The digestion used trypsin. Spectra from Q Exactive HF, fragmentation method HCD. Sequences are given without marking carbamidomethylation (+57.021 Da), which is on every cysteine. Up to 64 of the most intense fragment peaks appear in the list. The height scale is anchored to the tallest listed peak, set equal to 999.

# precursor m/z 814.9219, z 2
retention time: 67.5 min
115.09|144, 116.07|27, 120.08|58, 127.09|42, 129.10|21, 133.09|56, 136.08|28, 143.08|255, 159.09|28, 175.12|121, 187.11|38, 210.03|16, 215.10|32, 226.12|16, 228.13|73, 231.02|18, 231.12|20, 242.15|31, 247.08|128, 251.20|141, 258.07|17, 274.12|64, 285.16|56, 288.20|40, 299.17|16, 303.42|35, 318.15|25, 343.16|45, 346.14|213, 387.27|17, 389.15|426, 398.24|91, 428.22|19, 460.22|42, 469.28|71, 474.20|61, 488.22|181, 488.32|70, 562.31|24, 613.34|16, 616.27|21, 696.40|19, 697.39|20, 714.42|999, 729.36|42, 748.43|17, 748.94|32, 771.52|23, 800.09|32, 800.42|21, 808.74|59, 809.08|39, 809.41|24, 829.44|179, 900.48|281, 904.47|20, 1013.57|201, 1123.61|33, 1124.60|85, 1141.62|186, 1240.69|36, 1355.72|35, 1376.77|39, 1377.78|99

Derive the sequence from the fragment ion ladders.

Since the precursor at m/z 814.9219 has charge 2+, its neutral mass is 1627.829 Da.

The y-ion series, read from the C-terminus, with a start of 19.018 (water plus a proton):
y1 175.12: +156.10 = R
y2 288.20: +113.08 = L/I
y3 387.27: +99.07 = V
y4 488.32: +101.05 = T
y6 714.42: +226.10 = possibly E + P (order not shown)
y7 829.44: +115.02 = D
y8 900.48: +71.04 = A
y9 1013.57: +113.09 = L/I
y10 1141.62: +128.05 = Q
y11 1240.69: +99.07 = V
y12 1355.72: +115.03 = D
From the last y ion up to MH+: 273.12 = possibly C(+57.02) + L/I, or S + W (order not shown)

The b series is read from the N-terminus and starts from a proton (1.007):
b? 143.08: +142.07 = tentatively A + A
b? 274.12: +131.04 = M
b? 389.15: +115.03 = D
b? 488.22: +99.07 = V
b? 616.27: +128.05 = Q
b? 729.36: +113.09 = L/I

So far the sequence reads <142.07>MDVQLAD<226.10>TVLR, with masses in place of the unread parts. L = Leu or Ile.

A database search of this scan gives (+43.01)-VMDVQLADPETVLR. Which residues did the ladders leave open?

142.07: (+43.01)-V, 142.074 by calculation
226.10: PE, 226.095 by calculation
Total: 1627.824 Da calculated, 1627.829 Da from the precursor.

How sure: strong
Annotation: 115.09 = a1, 143.08 = b1, 175.12 = y1, 187.11 = internal DV-CO, 215.10 = internal DV, 228.13 = internal VQ, 242.15 = internal QL, 247.08 = internal MD, 274.12 = b2, 288.20 = y2, 343.16 = internal DVQ, 346.14 = internal MDV, 387.27 = y3, 389.15 = b3, 428.22 = internal QLAD, 460.22 = a4, 474.20 = internal MDVQ, 488.22 = b4, 488.32 = y4, 562.31 = y10-H2O 2+, 616.27 = b5, 696.40 = y6-H2O, 697.39 = y6-NH3, 714.42 = y6, 729.36 = b6, 829.44 = y7, 900.48 = y8, 1013.57 = y9, 1123.61 = y10-H2O, 1124.60 = y10-NH3, 1141.62 = y10, 1240.69 = y11, 1355.72 = y12